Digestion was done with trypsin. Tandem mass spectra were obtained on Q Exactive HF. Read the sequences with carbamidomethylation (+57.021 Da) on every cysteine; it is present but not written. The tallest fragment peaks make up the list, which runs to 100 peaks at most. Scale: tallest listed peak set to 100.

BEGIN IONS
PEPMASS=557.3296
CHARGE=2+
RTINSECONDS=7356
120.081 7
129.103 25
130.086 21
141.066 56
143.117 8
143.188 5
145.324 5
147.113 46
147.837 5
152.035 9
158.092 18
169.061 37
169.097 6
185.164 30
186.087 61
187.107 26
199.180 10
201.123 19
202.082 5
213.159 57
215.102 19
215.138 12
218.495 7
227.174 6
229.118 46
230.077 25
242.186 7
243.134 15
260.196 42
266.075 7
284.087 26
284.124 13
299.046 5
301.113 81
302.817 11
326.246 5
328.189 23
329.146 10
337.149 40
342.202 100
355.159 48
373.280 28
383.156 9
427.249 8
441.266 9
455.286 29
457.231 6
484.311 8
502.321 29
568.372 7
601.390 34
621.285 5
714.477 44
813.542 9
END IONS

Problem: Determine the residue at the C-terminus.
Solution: K, lysine.

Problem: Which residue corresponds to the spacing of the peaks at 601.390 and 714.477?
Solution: Measured gap 113.087 versus residue mass 113.084: a match to leucine or isoleucine (L/I).

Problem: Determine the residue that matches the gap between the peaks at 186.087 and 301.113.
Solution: That is a gap of 115.026, so it matches aspartate (D) (residue mass 115.027).

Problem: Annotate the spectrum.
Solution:
y1-H2O	129.103
y1-NH3	130.086
y1	147.113
a2	158.092
b2-NH3	169.061
internal VI-CO	185.164
b2	186.087
internal DV-CO	187.107
internal LL-CO	199.180
internal VE-CO	201.123
internal ND-CO	202.082
internal VI	213.159
internal DV	215.102
internal EL-CO	215.138
internal LL	227.174
internal VE	229.118
internal ND	230.077
y2-H2O	242.186
internal EL	243.134
y2	260.196
b3-NH3	284.087
b3	301.113
internal DVI	328.189
internal NDV	329.146
internal IVE	342.202
y3	373.280
b4-NH3	383.156
internal IVEL	455.286
y4-H2O	484.311
y4	502.321
y5	601.390
y6	714.477
y7	813.542

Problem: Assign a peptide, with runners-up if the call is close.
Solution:
1) ANDVIVELLK: confident